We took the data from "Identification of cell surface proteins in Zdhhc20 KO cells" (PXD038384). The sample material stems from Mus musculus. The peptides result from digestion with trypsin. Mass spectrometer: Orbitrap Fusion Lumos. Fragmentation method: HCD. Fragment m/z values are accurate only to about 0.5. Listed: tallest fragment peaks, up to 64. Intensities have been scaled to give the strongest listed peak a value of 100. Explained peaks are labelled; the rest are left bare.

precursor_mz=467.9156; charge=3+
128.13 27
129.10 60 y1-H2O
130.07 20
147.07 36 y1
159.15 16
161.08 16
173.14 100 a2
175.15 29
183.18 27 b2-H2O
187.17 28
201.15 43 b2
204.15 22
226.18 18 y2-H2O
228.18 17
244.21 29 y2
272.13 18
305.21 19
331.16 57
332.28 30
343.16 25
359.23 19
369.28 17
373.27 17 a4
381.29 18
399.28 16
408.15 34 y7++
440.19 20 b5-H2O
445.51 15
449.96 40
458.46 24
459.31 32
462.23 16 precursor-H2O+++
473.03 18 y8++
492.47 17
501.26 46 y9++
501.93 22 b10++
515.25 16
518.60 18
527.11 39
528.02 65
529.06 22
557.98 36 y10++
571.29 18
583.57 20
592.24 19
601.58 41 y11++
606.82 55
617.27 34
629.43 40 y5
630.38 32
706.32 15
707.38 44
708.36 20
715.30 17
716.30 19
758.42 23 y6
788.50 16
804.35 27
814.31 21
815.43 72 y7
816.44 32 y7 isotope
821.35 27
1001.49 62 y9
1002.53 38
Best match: VTSLGEGETQRPK
Chance of being right: 99%
Chemical formula: C58H100N18O22
Share of listed intensity explained: 42%
Cleavages seen: 10 of 12
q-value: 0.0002
Taxon: Mus musculus
Observed mass: 1400.725 Da
Order not fixed by the main ion series: V1-T2, T9-Q10